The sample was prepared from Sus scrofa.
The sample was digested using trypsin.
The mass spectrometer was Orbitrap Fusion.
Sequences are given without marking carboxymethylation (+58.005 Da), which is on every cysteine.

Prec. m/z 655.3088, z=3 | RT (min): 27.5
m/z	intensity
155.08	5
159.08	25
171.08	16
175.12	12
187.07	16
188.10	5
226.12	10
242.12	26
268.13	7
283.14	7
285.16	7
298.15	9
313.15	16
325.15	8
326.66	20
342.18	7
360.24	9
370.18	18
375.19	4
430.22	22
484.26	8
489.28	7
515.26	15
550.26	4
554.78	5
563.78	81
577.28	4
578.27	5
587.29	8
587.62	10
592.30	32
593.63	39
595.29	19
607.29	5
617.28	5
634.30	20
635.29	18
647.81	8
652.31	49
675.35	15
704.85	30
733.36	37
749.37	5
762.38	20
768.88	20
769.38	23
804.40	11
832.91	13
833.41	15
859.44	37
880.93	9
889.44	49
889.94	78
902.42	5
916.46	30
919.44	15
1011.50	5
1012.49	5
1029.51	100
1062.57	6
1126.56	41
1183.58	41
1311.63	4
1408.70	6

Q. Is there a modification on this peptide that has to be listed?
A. Yes. To be listed: oxidation on P3 and oxidation on P12.

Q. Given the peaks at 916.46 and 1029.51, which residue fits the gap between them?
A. Gap 113.05: proline (P) with oxidation, residue mass 113.05.

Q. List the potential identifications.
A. GEP(+15.99)GAAGPQGPP(+15.99)GPSGEEGKR
Certainty: 0.90

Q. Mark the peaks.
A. int GP (155.08), a2 (159.08), int P(+15.99)G (171.08), y1 (175.12), b2 (187.07), int PQ (226.12), int P(+15.99)GA (242.12), int GPP(+15.99) (268.13), int GPQ (283.14), int P(+15.99)GAA (313.15), int GPP(+15.99)G (325.15), y3 (360.24), int P(+15.99)GAAG (370.18), y8(2+) (430.22), y4 (489.28), y10(2+) (515.26), int PQGPP(+15.99)G (550.26), y11-H2O(2+) (554.78), y11(2+) (563.78), y12(2+) (592.30), b8-H2O (635.29), y13-NH3(2+) (647.81), y6 (675.35), y14(2+) (704.85), y15(2+) (733.36), y7 (762.38), y16(2+) (768.88), y16(2+) 13C (769.38), y17(2+) (804.40), y18(2+) (832.91), y18(2+) 13C (833.41), y8 (859.44), y19-NH3(2+) (880.93), y19(2+) (889.44), y19(2+) 13C (889.94), y9 (916.46), y10-H2O (1011.50), y10-NH3 (1012.49), y10 (1029.51), y11 (1126.56), y12 (1183.58), y14 (1408.70)

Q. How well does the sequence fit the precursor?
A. The computed m/z is 655.3083; the error is therefore +0.7 ppm.